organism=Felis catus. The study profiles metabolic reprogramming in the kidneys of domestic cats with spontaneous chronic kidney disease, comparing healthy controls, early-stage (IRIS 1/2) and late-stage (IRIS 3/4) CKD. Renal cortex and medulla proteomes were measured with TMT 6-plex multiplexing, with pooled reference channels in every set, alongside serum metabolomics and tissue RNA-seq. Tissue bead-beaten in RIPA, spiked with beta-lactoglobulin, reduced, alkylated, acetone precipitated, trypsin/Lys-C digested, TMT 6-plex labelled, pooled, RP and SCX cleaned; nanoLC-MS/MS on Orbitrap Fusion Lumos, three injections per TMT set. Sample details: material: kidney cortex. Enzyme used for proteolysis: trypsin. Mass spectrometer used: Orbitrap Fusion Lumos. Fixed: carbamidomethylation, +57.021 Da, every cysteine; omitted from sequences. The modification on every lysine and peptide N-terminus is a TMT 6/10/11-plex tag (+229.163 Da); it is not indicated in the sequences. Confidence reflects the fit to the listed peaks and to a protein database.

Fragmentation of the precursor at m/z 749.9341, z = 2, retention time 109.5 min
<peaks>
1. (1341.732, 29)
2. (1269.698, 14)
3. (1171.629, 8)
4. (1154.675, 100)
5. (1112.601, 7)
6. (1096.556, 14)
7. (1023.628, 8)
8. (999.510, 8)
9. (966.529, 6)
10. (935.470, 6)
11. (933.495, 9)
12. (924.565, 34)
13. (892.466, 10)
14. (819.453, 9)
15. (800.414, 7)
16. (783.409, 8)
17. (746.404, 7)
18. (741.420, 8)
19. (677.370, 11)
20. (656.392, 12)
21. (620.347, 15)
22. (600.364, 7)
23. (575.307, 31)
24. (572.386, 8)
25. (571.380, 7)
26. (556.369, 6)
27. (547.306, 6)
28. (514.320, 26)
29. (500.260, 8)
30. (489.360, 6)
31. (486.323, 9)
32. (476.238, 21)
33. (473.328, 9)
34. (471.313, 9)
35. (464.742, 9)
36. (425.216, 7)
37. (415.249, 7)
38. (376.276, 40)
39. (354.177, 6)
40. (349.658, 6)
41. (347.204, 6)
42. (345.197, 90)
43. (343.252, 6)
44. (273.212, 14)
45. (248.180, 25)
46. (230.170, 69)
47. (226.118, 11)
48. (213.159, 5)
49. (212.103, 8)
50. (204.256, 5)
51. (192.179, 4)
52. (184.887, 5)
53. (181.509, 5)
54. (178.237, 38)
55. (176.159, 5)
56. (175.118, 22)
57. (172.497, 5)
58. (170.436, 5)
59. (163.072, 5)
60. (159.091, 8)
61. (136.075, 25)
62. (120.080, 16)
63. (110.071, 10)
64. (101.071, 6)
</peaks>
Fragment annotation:
- 101.07: Q immonium
- 175.12: y1
- 230.17: whole tag
- 345.20: b1
- 354.18: int. PQQ
- 425.22: int. PQQA
- 476.24: b2
- 547.31: a3
- 575.31: b3
- 741.42: precursor-17^2
- 800.41: b5
- 924.57: y8
- 999.51: b7
- 1023.63: y9
- 1112.60: b8
- 1154.68: y10
What it could be:
- N[+0.9840]MVPQQALVIR [secure]
Mass error: -0.3 ppm
Bond coverage: 7 of 10
Order taken from the database: P4-Q5, Q6-A7, V9-I10